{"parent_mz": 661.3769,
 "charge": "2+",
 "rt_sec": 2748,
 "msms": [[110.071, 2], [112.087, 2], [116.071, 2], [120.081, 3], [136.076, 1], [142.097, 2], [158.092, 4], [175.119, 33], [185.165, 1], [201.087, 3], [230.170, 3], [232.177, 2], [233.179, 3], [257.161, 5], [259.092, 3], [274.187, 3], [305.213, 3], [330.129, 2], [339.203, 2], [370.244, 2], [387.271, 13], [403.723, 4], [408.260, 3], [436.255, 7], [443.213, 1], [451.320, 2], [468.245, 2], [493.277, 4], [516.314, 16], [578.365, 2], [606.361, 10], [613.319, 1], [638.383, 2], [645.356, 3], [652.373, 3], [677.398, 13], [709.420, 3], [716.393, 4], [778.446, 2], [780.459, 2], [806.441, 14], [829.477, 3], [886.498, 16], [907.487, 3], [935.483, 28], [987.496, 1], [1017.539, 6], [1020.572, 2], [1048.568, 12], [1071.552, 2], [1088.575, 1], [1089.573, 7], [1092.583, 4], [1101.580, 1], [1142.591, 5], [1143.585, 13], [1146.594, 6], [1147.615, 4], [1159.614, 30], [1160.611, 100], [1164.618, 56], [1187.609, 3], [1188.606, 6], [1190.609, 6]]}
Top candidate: (tmtpro)-MGLAEELVR, 99%
Modified residues: a TMTpro tag on the N-terminus | Chemical formula: C51[13C]7H101N13[15N]2O17S | Precursor error: -0.3 ppm | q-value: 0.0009 | Specificity: one end was not made by the enzyme
Fragment assignments: imm. R-NH3 (112.09) | y1-NH3 (158.09) | y1 (175.12) | AE internal (201.09) | y2-NH3 (257.16) | EE internal (259.09) | y2 (274.19) | intact tag (305.21) | AEE internal (330.13) | y3-NH3 (370.24) | y3 (387.27) | a1 (408.26) | b1 (436.26) | LAEE internal (443.21) | b2 (493.28) | y4 (516.31) | a3 (578.37) | b3 (606.36) | y5 (645.36) | p-H2O^2+ (652.37) | b4 (677.40) | y6 (716.39) | a5 (778.45) | b5 (806.44) | y7 (829.48) | y8 (886.50) | a6 (907.49) | b6 (935.48) | a7 (1020.57) | b7 (1048.57)

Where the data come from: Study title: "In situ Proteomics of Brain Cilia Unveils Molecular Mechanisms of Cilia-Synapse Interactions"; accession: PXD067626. The sample was obtained from Mus musculus. Proximity biotinylation with an Arl13b-TurboID knock-in mouse was used to map the proteome of primary cilia in brain and compare it with kidney cilia. Streptavidin-enriched biotinylated proteins from TurboID and control tissues were quantified by multiplexed TMTpro proteomics after high-pH fractionation. Sample conditions: extract: streptavidin-enriched biotinylated proteins; fraction: fraction 4. Enzyme: trypsin. Fragmentation = HCD.